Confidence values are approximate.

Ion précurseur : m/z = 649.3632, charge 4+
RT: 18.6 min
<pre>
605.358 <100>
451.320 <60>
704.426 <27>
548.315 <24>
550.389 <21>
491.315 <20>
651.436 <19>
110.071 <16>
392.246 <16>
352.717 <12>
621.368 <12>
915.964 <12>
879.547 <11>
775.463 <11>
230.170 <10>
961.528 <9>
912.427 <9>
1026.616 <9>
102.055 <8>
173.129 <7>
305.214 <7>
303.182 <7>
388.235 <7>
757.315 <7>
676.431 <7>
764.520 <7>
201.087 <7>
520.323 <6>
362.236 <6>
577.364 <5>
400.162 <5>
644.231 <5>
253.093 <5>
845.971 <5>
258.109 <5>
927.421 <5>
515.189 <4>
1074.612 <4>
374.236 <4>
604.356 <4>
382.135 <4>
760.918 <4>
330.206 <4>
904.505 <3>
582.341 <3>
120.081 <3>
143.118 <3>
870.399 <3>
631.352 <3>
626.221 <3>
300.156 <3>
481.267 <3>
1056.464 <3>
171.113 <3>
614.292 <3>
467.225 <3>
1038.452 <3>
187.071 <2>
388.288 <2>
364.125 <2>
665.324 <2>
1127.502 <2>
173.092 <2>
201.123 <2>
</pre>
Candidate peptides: {"[TMTpro]-SVNVAEGLIEDHFDITVK[TMTpro]": "near certain, 99%"}
Modifications: a TMTpro tag on the N-terminus and a TMTpro tag on K18 | Calculated monoisotopic mass: 2593.4249 Da | Precursor mass error: -0.5 ppm | Cleavages seen: 15 of 17 | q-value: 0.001
Peaks accounted for: b3 at 605.36; y1 at 451.32; b4 at 704.43; y2 at 550.39; b2 at 491.32; y3 at 651.44; Imm-H at 110.07; b1 at 392.25; b14(2+) at 915.96; y5 at 879.55; b5 at 775.46; b7 at 961.53; y6 at 1026.62; Imm-E at 102.06; internal TV-CO at 173.13; whole tag at 305.21; a4 at 676.43; y4 at 764.52; internal AE at 201.09; a3 at 577.36; internal DHF at 400.16; internal DH at 253.09; y12(2+) at 845.97; internal AEG at 258.11; internal DHFD at 515.19; b8 at 1074.61; internal EDH at 382.14; y10(2+) at 760.92; b6 at 904.51; y7(2+) at 582.34; Imm-F at 120.08; internal VA-CO at 143.12; internal VAE at 300.16; internal VA at 171.11; internal EG at 187.07; internal EDH-H2O at 364.13; internal AE-CO at 173.09; internal TV at 201.12

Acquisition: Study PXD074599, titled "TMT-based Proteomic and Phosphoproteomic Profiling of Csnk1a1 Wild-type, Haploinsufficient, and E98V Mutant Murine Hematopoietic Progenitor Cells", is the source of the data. Sample species: Mus musculus. Sample details: material: hematopoietic progenitor cells; extract: total proteome; mixed genotypes: Csnk1a1 wild type, heterozygous floxed, haploinsufficient, E98V mutant; fraction: 28. Digestion was done with trypsin. Data were collected with HCD fragmentation on Orbitrap Exploris 480.